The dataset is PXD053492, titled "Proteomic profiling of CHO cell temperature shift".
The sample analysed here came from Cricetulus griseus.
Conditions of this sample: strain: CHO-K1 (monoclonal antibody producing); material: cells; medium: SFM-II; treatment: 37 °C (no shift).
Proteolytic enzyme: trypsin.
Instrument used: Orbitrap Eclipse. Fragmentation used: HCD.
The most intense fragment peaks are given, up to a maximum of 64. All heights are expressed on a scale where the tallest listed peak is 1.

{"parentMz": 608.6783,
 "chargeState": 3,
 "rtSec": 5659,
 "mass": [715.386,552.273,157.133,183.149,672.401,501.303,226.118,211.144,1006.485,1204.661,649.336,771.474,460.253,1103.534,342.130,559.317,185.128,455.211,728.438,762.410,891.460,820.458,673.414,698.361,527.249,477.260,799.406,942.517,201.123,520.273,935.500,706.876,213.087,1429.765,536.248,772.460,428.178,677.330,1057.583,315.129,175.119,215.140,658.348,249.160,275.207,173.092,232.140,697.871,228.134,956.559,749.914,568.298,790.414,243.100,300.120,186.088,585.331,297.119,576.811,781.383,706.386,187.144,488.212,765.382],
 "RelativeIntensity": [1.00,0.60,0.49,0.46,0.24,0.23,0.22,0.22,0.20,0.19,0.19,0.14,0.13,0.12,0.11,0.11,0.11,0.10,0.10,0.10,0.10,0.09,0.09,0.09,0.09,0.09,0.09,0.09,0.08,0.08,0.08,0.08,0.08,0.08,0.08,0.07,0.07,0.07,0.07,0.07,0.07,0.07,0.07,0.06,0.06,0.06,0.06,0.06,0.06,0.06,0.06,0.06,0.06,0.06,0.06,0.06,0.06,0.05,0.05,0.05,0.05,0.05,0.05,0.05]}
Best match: ALPLPQFDTINLPEKK
Reliability: 0.90
Mods: none
Formula: C85H138N20O24
Precursor mass error: -3.4 ppm
Intensity explained: 32%
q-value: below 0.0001
Protein: Targeting protein for Xklp2 isoform X1 (Tpx2, A0A9J7G6C5)
Protein's organism: Cricetulus griseus
Precursor neutral mass: 1823.013 Da
Assignments:
275.207 → y2
501.303 → y4
1057.583 → y9
1204.661 → y10
1429.765 → y12
715.386 → y12++
820.458 → y14++
185.128 → b2
658.348 → y11-NH3++
706.386 → y12-H2O++
706.876 → y12-NH3++
157.133 → a2
488.212 → internal PQFD